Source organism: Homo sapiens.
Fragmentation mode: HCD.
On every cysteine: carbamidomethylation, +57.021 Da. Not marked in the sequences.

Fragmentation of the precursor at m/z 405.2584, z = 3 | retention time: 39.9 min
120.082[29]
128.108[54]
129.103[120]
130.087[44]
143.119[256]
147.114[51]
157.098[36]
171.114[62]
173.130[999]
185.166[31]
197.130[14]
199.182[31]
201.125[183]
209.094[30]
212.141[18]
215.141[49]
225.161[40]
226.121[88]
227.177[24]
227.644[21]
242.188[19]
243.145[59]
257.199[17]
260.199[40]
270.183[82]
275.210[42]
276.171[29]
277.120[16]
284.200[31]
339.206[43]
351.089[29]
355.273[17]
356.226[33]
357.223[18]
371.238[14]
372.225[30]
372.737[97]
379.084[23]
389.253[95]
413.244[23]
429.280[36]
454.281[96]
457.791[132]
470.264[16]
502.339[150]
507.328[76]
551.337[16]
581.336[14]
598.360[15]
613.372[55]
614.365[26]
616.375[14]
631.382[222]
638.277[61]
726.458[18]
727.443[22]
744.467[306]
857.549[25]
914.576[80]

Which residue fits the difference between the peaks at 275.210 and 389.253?
The peaks are 114.043 apart, matching asparagine (N) with residue mass 114.043.

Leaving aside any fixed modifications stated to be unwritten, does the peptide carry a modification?
No modification to report.

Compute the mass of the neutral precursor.
The value is 1212.753 Da, the product of (m/z − 1.00728) and 3.

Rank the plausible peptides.
SLVGILEINKK
Assignment confidence: 0.99

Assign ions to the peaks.
173.130: a2+ | 744.467: y6+ | 143.119: internal-GI-CO | 631.382: y5+ | 201.125: b2+ | 502.339: y4+ | 457.791: y8++ | 129.103: y1-H2O+ | 372.737: y6++ | 389.253: y3+ | 270.183: internal-LVG | 914.576: y8+ | 507.328: y9++ | 171.114: internal-GI | 243.145: internal-NK | 613.372: y5-H2O+ | 147.114: y1+ | 130.087: y1-NH3+ | 339.206: b4-H2O+ | 275.210: y2+ | 157.098: internal-VG | 429.280: y7++ | 199.182: internal-IL-CO | 284.200: internal-GIL | 372.225: y3-NH3+ | 857.549: y7+ | 227.177: internal-IL | 413.244: internal-GILE | 727.443: y6-NH3+ | 726.458: y6-H2O+ | 257.199: y2-H2O+ | 470.264: internal-LEIN

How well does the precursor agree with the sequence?
By calculation the m/z is 405.2553, which means an error of +7.6 ppm.

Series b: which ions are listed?
b2.

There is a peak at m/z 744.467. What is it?
m/z 744.467 is due to y6+, that is, the last 6 residues (LEINKK), charge 1+.